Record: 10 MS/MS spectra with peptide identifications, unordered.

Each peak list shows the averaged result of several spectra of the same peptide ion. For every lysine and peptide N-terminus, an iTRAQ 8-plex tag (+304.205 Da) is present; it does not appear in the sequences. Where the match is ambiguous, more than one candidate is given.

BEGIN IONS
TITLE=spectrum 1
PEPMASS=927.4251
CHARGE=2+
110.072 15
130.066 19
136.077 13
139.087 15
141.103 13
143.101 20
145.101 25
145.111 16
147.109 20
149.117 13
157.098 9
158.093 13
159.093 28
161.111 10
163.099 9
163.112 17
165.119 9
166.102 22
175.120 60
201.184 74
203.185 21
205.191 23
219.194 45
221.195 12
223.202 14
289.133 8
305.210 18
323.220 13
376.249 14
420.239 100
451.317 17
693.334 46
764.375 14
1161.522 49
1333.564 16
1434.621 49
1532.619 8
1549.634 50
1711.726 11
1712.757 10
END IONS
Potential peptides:
  DTGDAYSFNWSMR - very high, 99%
Elemental formula: C74[13C]7H116N21[15N]O26S
Matched intensity: 43%
From protein: Pyrimidine/purine nucleotide 5'-monophosphate nucleosidase (ppnN, P0ADR8)
Protein positions: 342-354
Stretches of unproven order: G3-D4, Y6-F8, N9-M12
What each peak is: [(136.077, "imm(Y)"), (158.093, "y1-NH3"), (159.093, "imm(W)"), (175.120, "y1"), (289.133, "y2-NH3"), (305.210, "intact tag"), (420.239, "b1"), (693.334, "b4"), (764.375, "b5"), (1161.522, "b8"), (1333.564, "y11"), (1434.621, "y12")]

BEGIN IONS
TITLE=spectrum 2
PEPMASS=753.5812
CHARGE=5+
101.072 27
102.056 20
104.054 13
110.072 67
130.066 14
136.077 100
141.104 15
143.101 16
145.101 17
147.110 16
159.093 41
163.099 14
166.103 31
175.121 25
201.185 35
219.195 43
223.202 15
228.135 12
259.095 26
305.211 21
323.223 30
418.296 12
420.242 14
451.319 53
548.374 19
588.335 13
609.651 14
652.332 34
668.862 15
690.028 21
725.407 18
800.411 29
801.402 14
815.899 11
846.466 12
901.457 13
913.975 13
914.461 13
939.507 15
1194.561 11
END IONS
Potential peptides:
  DHLNTLGGEHHDPVQLLNIYYETPDNWLR - high, 90%
Elemental formula: C162[13C]7H251N46[15N]O51
Matched intensity: 53%
From protein: Inorganic triphosphatase (ygiF, P30871)
Protein positions: 21-49
Stretches of unproven order: H2-D12, P13-V14, L17-E22, P24-D25, N26-L28
What each peak is: [(101.072, "imm(Q)"), (102.056, "imm(E)"), (110.072, "imm(H)"), (136.077, "imm(Y)"), (159.093, "imm(W)"), (175.121, "y1"), (228.135, "internal LN"), (305.211, "intact tag"), (420.242, "b1"), (588.335, "y4"), (609.651, "b14(3+)"), (652.332, "b15(3+)"), (690.028, "b16(3+)"), (800.411, "y6"), (801.402, "y6+i"), (815.899, "b12(2+)"), (901.457, "y7"), (913.975, "b14(2+)"), (914.461, "b14(2+)+i")]

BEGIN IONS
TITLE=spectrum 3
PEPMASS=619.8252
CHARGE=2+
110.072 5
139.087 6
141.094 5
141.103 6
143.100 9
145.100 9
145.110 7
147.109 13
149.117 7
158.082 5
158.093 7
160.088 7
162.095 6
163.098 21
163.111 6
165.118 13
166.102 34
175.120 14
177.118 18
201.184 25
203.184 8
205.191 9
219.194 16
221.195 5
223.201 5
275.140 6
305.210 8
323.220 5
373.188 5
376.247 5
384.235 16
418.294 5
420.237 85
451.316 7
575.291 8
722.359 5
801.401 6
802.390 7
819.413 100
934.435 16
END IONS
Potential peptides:
  DPFGAASGGR - high, 90%
Elemental formula: C46[13C]7H83N16[15N]O17
Matched intensity: 45%
From protein: 2-dehydro-3-deoxyphosphooctonate aldolase (kdsA, P0A715)
Protein positions: 208-217
Stretches of unproven order: G4-G9
What each peak is: [(158.093, "y1-NH3"), (175.120, "y1"), (305.210, "intact tag"), (373.188, "internal PFGA"), (420.237, "b1"), (575.291, "y7"), (722.359, "y8"), (801.401, "y9-H2O"), (802.390, "y9-NH3"), (819.413, "y9")]

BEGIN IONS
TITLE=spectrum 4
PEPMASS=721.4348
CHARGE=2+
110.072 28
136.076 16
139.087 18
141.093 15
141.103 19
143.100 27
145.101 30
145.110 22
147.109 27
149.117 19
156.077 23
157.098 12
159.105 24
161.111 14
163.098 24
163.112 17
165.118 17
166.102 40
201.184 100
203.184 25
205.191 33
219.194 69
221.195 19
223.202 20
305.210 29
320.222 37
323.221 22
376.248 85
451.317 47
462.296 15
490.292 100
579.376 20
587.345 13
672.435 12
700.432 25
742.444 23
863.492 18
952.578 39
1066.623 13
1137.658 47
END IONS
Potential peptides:
  ANPLYQK - very high, 99%
Elemental formula: C52[13C]14H108N16[15N]2O17
Matched intensity: 38%
From protein: Aspartate carbamoyltransferase catalytic subunit (pyrB, P0A786)
Protein positions: 2-8
Stretches of unproven order: none
What each peak is: [(136.076, "imm(Y)"), (305.210, "intact tag"), (376.248, "b1"), (451.317, "y1"), (462.296, "a2"), (490.292, "b2"), (579.376, "y2"), (587.345, "b3"), (672.435, "a4"), (700.432, "b4"), (742.444, "y3"), (863.492, "b5"), (952.578, "y5"), (1066.623, "y6")]

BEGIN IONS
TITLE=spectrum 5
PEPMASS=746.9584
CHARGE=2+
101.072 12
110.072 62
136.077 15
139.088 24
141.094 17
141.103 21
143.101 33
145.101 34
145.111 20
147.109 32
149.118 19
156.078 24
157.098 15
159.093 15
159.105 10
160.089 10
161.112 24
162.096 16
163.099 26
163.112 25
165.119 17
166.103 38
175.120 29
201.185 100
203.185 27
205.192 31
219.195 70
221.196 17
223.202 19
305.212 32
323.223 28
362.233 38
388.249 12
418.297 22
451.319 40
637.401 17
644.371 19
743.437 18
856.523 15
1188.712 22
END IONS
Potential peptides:
  GPANVLWK - very high, 99%
Elemental formula: C56[13C]14H113N17[15N]2O16
Matched intensity: 18%
From protein: Penicillin-binding protein 1A (mrcA, P02918)
Protein positions: 318-325
Stretches of unproven order: P2-N4
What each peak is: [(159.093, "imm(W)"), (305.212, "intact tag"), (362.233, "b1"), (451.319, "y1"), (637.401, "y2"), (644.371, "b4"), (743.437, "b5"), (856.523, "b6")]

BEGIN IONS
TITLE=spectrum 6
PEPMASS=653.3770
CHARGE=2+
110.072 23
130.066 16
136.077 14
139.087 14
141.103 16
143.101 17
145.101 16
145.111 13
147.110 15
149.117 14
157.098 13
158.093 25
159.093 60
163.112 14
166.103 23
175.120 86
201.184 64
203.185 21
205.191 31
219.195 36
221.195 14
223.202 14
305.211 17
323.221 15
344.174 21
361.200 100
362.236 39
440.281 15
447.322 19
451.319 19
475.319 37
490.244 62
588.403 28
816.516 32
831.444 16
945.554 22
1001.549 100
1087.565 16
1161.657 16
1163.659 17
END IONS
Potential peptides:
  GLLLDEWR - very high, 99%
Elemental formula: C53[13C]7H96N15[15N]O16
Matched intensity: 49%
From protein: Glycerophosphodiester phosphodiesterase, cytoplasmic (ugpQ, P10908)
Protein positions: 166-173
Stretches of unproven order: L4-D5
What each peak is: [(158.093, "y1-NH3"), (159.093, "imm(W)"), (175.120, "y1"), (305.211, "intact tag"), (344.174, "y2-NH3"), (361.200, "y2"), (362.236, "b1"), (447.322, "a2"), (475.319, "b2"), (490.244, "y3"), (588.403, "b3"), (816.516, "b5"), (831.444, "y6"), (945.554, "b6")]

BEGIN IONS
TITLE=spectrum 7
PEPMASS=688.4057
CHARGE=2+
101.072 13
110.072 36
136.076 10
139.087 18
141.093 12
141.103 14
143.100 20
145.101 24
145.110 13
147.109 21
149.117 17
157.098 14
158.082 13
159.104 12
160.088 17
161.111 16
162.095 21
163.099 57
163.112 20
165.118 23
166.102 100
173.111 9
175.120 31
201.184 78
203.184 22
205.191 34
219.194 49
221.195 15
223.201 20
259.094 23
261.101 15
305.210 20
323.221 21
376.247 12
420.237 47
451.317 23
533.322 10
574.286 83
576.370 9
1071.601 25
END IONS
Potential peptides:
  DLTSGFK - high, 90%
Elemental formula: C48[13C]14H102N14[15N]2O18
Matched intensity: 10%
From protein: Phosphotransferase RcsD (rcsD, P39838)
Protein positions: 165-171
Stretches of unproven order: T3-F6
What each peak is: [(305.210, "intact tag"), (420.237, "b1"), (451.317, "y1"), (533.322, "b2")]

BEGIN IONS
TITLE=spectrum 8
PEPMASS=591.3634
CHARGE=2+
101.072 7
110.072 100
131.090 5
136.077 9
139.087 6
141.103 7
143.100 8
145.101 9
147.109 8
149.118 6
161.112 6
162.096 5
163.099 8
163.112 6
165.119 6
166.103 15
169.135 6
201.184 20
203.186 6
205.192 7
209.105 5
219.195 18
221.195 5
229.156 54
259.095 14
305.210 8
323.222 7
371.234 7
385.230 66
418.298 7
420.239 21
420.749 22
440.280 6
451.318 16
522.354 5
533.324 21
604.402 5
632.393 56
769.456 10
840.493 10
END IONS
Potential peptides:
  DLVHAIPL - very high, 99%
Elemental formula: C48[13C]7H92N13[15N]O14
Matched intensity: 62%
From protein: Aconitate hydratase B (acnB, P36683)
Protein positions: 548-555
Stretches of unproven order: P7-L8
What each peak is: [(110.072, "imm(H)"), (209.105, "internal HA"), (229.156, "y2"), (305.210, "intact tag"), (385.230, "b4(2+)"), (420.239, "b1"), (420.749, "b5(2+)"), (533.324, "b2"), (604.402, "a3"), (632.393, "b3"), (769.456, "b4"), (840.493, "b5")]

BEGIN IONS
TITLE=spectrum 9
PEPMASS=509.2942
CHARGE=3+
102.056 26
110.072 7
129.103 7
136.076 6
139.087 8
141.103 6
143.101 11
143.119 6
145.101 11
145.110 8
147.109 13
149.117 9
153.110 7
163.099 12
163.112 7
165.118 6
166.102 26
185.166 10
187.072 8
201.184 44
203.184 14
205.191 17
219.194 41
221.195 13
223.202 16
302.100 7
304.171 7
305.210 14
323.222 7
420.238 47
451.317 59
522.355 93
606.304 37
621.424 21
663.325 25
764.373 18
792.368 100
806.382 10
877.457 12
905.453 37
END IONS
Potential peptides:
  DAN(+0.98)GELVAK - very high, 99%
Elemental formula: C52[13C]14H112N16[15N]2O22
Matched intensity: 60%
From protein: DNA-directed RNA polymerase subunit beta' (rpoC, P0A8T7)
Protein positions: 558-566
Stretches of unproven order: A2-N3
What each peak is: [(102.056, "imm(E)"), (187.072, "internal AN(+0.98)"), (302.100, "internal N(+0.98)GE"), (305.210, "intact tag"), (420.238, "b1"), (451.317, "y1"), (522.355, "y2"), (606.304, "b3"), (621.424, "y3"), (663.325, "b4"), (764.373, "a5"), (792.368, "b5"), (877.457, "a6"), (905.453, "b6")]

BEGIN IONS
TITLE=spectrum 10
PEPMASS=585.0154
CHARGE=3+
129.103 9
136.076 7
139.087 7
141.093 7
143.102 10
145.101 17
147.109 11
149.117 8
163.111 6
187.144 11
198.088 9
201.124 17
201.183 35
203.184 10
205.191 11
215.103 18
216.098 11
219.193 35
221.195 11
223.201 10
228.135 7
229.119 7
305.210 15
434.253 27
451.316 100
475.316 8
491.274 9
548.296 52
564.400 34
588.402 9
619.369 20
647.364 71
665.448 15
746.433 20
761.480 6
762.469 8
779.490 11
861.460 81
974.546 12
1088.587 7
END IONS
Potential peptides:
  EGGVVDLNTLK - very high, 99%
Elemental formula: C63[13C]14H133N19[15N]2O24
Matched intensity: 72%
From protein: Large ribosomal subunit protein uL15 (rplO, P02413)
Protein positions: 86-96
Stretches of unproven order: none
What each peak is: [(198.088, "internal NT-H2O"), (201.124, "internal DL-CO"), (215.103, "internal VD"), (216.098, "internal NT"), (228.135, "internal LN"), (229.119, "internal DL"), (305.210, "intact tag"), (434.253, "b1"), (451.316, "y1"), (491.274, "b2"), (548.296, "b3"), (564.400, "y2"), (619.369, "a4"), (647.364, "b4"), (665.448, "y3"), (746.433, "b5"), (761.480, "y4-H2O"), (762.469, "y4-NH3"), (779.490, "y4"), (861.460, "b6"), (974.546, "b7"), (1088.587, "b8")]

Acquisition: Sample source (organism): Escherichia coli. The fragmentation method was HCD.